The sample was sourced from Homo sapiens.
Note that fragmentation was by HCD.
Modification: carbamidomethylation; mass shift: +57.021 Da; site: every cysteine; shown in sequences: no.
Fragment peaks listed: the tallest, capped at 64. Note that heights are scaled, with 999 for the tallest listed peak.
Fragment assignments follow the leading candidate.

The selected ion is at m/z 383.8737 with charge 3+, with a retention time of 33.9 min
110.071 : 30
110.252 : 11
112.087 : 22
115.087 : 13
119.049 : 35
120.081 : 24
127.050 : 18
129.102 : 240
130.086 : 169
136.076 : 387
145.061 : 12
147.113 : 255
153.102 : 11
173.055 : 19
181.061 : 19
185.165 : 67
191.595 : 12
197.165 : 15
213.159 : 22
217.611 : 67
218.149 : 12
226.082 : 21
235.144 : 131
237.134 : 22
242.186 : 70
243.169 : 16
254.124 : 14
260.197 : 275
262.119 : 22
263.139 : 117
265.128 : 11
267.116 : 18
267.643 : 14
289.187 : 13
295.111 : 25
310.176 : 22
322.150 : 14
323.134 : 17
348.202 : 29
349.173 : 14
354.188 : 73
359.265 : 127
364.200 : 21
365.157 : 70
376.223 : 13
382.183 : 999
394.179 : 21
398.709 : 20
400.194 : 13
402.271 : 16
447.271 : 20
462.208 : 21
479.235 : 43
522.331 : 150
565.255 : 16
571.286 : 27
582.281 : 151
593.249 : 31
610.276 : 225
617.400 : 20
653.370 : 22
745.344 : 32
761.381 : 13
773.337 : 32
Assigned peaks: 147.113 y1 +K, 260.197 y2 +L, 359.265 y3 +V, 522.331 y4 +Y, 653.370 y5 +M, 400.194 b3 +ENR, 129.102 y1-H2O, 130.086 y1-NH3, 242.186 y2-H2O, 243.169 y2-NH3, 226.082 b2-H2O, 382.183 b3-H2O, 191.595 b3-H2O++, 479.235 b4-H2O, 610.276 b5-H2O, 773.337 b6-H2O, 185.165 internal-VL-CO, 213.159 internal-VL, 235.144 internal-YV-CO, 263.139 internal-YV, 267.116 internal-MY-CO, 295.111 internal-MY, 376.223 internal-YVL, 394.179 internal-MYV, 112.087 imm(R-NH3), 136.076 imm(Y)
Proposed peptide: ENRPMYVLK
Estimated probability: 99%
Other candidates: nothing close
Mods: none; Chemical formula: C51H84N14O14S; Calculated mass: 1148.6012 Da; Precursor error: -1.7 ppm; Cleavages seen: 6 of 8; Protein match: Carboxypeptidase A4 (CPA4, Q9UI42); Location: 154-162; Species: Homo sapiens; Precursor neutral mass: 1148.599 Da; Residues the ladder does not order: E1-R3